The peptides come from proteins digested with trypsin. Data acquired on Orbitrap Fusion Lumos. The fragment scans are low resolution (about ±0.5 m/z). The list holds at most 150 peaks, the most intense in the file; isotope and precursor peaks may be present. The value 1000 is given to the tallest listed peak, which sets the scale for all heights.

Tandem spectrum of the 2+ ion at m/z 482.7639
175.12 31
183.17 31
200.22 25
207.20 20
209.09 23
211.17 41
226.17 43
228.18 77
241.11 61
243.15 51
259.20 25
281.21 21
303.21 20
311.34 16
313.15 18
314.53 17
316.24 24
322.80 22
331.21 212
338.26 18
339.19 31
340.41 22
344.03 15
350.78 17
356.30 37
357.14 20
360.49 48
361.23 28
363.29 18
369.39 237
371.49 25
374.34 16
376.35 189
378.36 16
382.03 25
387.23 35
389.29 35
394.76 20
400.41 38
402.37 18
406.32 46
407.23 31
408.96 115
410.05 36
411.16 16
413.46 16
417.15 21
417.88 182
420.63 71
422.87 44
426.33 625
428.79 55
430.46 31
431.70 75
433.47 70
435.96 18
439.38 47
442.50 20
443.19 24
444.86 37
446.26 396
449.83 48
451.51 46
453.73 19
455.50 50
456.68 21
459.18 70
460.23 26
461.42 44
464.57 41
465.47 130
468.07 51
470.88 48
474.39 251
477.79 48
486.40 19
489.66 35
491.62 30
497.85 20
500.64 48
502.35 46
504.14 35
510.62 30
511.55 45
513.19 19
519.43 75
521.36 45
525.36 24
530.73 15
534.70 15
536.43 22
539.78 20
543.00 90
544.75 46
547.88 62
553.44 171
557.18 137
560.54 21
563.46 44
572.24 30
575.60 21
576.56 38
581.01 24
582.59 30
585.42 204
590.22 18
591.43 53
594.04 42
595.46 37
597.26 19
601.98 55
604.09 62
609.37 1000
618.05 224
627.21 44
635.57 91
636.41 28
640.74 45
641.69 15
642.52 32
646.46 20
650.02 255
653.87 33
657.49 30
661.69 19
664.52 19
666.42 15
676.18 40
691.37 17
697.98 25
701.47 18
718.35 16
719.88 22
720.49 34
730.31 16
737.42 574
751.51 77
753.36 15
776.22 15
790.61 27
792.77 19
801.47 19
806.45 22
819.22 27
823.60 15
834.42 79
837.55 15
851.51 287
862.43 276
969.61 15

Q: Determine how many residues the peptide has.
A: 8 residues in total.

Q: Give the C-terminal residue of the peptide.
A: Arginine, R.

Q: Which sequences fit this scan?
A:
#1 INKYDGVR | very high

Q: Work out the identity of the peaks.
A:
175.12 → y1+
200.22 → a2+
211.17 → b2-NH3+
228.18 → b2+
331.21 → y3+
339.19 → b3-NH3+
356.30 → b3+
369.39 → y6++
426.33 → y7++
446.26 → y4+
502.35 → b4-NH3+
609.37 → y5+
737.42 → y6+
834.42 → y7-NH3+
851.51 → y7+

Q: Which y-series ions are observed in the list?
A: y1, y3, y4, y5, y6 and y7.

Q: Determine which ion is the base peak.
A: The annotation at m/z 609.37 is y5+, which stands for the last 5 residues (YDGVR), charge 1+.

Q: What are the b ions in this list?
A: b2 and b3.